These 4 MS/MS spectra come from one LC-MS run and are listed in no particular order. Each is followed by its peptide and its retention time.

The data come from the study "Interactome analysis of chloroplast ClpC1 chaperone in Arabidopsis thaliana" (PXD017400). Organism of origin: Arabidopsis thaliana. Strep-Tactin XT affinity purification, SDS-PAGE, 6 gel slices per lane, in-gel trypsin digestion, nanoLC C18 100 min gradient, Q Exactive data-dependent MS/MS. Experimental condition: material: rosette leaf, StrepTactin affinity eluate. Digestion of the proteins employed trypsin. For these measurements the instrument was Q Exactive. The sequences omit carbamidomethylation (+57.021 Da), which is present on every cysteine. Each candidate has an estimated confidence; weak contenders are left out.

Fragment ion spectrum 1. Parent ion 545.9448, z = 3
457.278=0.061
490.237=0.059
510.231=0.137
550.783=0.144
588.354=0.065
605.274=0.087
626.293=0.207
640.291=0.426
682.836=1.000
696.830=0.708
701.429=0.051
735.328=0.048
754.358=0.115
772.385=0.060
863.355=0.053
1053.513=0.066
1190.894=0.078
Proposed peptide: RAFDDEERPYLPK
Certainty: 99%
Interpreted peaks:
457.278=0.061 = n/a
490.237=0.059 = b4
510.231=0.137 = b8++
550.783=0.144 = n/a
588.354=0.065 = n/a
605.274=0.087 = b5
626.293=0.207 = n/a
640.291=0.426 = b10++
682.836=1.000 = n/a
696.830=0.708 = b11++
701.429=0.051 = n/a
735.328=0.048 = n/a
754.358=0.115 = n/a
772.385=0.060 = n/a
863.355=0.053 = b7
1053.513=0.066 = n/a
1190.894=0.078 = n/a
Recorded at 22.2 min

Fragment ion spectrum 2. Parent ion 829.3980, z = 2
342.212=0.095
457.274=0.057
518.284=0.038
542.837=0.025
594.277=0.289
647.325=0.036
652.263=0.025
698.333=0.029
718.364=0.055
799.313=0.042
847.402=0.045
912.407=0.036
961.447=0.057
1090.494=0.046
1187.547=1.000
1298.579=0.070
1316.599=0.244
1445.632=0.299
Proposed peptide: VLEEPENEAEELEK
Certainty: 99%
Interpreted peaks:
342.212=0.095 = n/a
457.274=0.057 = n/a
518.284=0.038 = y4
542.837=0.025 = n/a
594.277=0.289 = y10++
647.325=0.036 = y5
652.263=0.025 = n/a
698.333=0.029 = n/a
718.364=0.055 = y6
799.313=0.042 = n/a
847.402=0.045 = y7
912.407=0.036 = n/a
961.447=0.057 = y8
1090.494=0.046 = y9
1187.547=1.000 = y10
1298.579=0.070 = y11-H2O
1316.599=0.244 = y11
1445.632=0.299 = y12
Recorded at 26.7 min

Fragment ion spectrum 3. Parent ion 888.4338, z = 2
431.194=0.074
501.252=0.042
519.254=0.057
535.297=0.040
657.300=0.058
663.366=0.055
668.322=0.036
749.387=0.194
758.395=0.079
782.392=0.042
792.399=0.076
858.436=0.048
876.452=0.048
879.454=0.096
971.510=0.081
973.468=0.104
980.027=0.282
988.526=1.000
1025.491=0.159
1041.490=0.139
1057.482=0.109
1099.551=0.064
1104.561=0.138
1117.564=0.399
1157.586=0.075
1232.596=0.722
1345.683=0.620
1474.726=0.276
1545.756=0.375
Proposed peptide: MVAELDEPVEQNFVR
Certainty: 90%
Interpreted peaks:
431.194=0.074 = b4
501.252=0.042 = n/a
519.254=0.057 = n/a
535.297=0.040 = y4
657.300=0.058 = n/a
663.366=0.055 = y5
668.322=0.036 = n/a
749.387=0.194 = n/a
758.395=0.079 = n/a
782.392=0.042 = n/a
792.399=0.076 = y6
858.436=0.048 = n/a
876.452=0.048 = n/a
879.454=0.096 = n/a
971.510=0.081 = y8-NH3
973.468=0.104 = n/a
980.027=0.282 = n/a
988.526=1.000 = y8
1025.491=0.159 = n/a
1041.490=0.139 = n/a
1057.482=0.109 = n/a
1099.551=0.064 = y9-H2O
1104.561=0.138 = n/a
1117.564=0.399 = y9
1157.586=0.075 = n/a
1232.596=0.722 = y10
1345.683=0.620 = y11
1474.726=0.276 = y12
1545.756=0.375 = y13
Recorded at 32.7 min

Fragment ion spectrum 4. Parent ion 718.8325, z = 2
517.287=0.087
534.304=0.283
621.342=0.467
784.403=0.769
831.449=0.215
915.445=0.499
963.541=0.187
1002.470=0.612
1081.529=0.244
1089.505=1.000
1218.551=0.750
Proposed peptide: FAESSMYSPVYR
Certainty: 99%
Interpreted peaks:
517.287=0.087 = y4-NH3
534.304=0.283 = y4
621.342=0.467 = y5
784.403=0.769 = y6
831.449=0.215 = n/a
915.445=0.499 = y7
963.541=0.187 = n/a
1002.470=0.612 = y8
1081.529=0.244 = n/a
1089.505=1.000 = y9
1218.551=0.750 = y10
Recorded at 27.9 min